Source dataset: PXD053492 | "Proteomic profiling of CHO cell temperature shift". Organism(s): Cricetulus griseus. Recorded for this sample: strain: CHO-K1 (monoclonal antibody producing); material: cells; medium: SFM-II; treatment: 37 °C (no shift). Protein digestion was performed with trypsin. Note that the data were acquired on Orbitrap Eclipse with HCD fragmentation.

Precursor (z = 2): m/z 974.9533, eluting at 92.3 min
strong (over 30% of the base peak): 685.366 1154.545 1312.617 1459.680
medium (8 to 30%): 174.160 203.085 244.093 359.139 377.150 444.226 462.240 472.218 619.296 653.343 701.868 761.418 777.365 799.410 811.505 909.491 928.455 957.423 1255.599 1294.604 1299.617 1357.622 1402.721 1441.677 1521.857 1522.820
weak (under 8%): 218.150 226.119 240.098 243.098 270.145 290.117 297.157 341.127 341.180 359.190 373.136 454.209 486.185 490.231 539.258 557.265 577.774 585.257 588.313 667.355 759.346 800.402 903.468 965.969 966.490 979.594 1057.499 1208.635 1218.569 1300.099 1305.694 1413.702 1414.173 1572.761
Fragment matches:
ion	m/z
b2	203.09
y2	218.15
int(EN)	244.09
b3	290.12
b4-H2O	359.14
int(ASSI)	359.19
int(EEN)	373.14
b4	377.15
a5	462.24
b5-H2O	472.22
b5	490.23
int(PPSWA)	539.26
y10++	577.77
y5	588.31
b6-H2O	619.30
y6-H2O	667.36
y6	685.37
b8-H2O	777.37
y7	799.41
y8	928.46
y9	1057.50
y10	1154.55
y11	1255.60
y12-H2O	1294.60
y12	1312.62
y13-H2O	1441.68
y13	1459.68
y14	1572.76
Leading candidate: MASSIFGTPEENPPSWAK
Confidence: almost certain
Modified residues: none
Elemental formula: C87H129N21O28S
Error: -6.0 ppm
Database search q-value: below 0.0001
Precursor neutral mass: 1947.892 Da